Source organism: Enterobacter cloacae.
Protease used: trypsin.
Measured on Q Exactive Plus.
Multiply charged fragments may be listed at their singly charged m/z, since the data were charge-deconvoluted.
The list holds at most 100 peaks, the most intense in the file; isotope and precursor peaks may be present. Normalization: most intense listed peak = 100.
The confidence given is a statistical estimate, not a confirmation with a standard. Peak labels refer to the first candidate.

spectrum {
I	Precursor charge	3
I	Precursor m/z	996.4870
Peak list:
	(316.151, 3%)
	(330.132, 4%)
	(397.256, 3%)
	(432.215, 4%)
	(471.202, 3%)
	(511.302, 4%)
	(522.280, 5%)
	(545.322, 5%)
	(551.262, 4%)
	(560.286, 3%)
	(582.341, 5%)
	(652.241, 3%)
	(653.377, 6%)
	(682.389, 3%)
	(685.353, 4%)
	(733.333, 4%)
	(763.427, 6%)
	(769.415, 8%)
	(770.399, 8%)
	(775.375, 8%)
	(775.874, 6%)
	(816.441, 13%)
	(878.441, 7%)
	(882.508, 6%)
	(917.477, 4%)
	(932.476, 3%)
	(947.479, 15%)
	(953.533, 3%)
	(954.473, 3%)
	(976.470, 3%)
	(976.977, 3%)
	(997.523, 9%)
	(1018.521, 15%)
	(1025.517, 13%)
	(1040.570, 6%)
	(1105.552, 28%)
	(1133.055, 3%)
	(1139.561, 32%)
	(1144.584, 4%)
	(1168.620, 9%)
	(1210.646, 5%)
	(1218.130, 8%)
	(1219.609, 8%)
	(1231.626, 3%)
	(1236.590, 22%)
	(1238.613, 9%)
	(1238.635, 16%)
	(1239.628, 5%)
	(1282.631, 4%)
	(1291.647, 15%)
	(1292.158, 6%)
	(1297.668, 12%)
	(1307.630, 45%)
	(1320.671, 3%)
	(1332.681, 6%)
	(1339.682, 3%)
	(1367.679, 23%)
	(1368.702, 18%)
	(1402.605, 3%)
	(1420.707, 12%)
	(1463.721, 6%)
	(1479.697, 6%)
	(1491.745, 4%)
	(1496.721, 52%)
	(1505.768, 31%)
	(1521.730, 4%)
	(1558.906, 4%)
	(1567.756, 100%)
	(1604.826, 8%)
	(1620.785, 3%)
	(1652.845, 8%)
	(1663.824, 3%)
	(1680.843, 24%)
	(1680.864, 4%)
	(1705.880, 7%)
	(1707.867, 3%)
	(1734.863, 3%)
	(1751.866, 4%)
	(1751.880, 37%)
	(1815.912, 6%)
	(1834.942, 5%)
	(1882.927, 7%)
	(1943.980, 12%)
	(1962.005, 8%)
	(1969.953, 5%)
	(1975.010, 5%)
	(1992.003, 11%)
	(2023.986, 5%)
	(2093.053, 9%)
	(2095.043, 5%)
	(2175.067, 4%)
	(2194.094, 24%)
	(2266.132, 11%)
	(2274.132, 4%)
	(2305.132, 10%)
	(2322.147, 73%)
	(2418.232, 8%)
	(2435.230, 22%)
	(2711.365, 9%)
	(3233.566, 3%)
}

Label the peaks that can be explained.
ion	m/z
y3	397.256
y4	511.302
y5	582.341
y6	653.377
y7	816.441
y8	947.479
y9	1018.521
y10	1105.552
y11	1236.590
y12	1307.630
y13	1420.707
y14	1491.745
y15	1620.785
b4	522.280
b6	763.427
b8	1025.517
b9	1139.561
b10	1238.635
b11	1367.679
b12	1496.721
b13	1567.756
b14	1680.843
b15	1751.866
b16	1882.927
b17	1969.953
b12-NH3	1479.697
b13-H2O++	775.375
b14-NH3	1663.824
b15-NH3	1734.863
b17-H2O++	976.470
b18-NH3	2023.986
a8	997.523
a10	1210.646
a11	1339.682
a14	1652.845
internal EEA	330.132
b13-H2O++ 13C	775.874
b17-H2O++ 13C	976.977
b10 13C	1239.628

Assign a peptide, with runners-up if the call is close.
HRLDIQFDNVEEAIAMSAMYAANHLK
P(correct): 99%

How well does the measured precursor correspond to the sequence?
Using the theoretical m/z of 996.4883, one obtains an error of -1.3 ppm.

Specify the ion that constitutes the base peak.
The peak at m/z 1567.756 is b13: the first 13 residues (HRLDIQFDNVEEA), charge 1+.

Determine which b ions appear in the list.
b4, b6, b8, b9, b10, b11, b12, b13, b14, b15, b16 and b17.